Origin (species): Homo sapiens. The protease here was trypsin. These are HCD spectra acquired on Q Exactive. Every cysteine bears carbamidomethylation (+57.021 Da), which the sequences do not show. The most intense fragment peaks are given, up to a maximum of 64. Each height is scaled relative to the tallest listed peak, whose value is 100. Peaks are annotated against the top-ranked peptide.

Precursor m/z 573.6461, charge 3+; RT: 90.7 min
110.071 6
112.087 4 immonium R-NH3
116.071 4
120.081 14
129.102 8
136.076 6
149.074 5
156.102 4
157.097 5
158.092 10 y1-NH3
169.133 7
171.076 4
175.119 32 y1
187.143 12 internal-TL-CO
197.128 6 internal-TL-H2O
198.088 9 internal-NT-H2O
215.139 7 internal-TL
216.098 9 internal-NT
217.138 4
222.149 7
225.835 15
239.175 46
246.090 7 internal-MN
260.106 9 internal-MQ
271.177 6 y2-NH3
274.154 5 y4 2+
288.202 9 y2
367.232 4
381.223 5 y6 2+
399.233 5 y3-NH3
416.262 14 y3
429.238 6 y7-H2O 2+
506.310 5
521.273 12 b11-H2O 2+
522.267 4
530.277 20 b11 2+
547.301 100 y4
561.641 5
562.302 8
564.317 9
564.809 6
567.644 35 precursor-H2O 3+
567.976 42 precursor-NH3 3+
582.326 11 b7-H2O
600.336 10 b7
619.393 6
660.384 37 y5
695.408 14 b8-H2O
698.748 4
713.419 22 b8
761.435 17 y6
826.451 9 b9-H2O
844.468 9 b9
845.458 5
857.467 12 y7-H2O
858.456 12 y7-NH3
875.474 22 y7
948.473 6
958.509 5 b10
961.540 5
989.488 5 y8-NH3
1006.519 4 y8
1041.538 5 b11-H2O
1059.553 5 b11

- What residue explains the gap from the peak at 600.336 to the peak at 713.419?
  Difference 113.083, in line with leucine or isoleucine (L/I) (residue mass 113.084).

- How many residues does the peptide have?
  Residues: 16.

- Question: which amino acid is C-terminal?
  Arginine, symbol R.

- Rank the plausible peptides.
  #1 GKGGAKTLMNTIMQLR, probability 90%

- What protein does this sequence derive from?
  SWI/SNF-related matrix-associated actin-dependent regulator of chromatin subfamily A member 2 (SMARCA2, P51531), residues 998 to 1013.

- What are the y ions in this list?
  y1, y2, y3, y4, y5, y6, y7 and y8.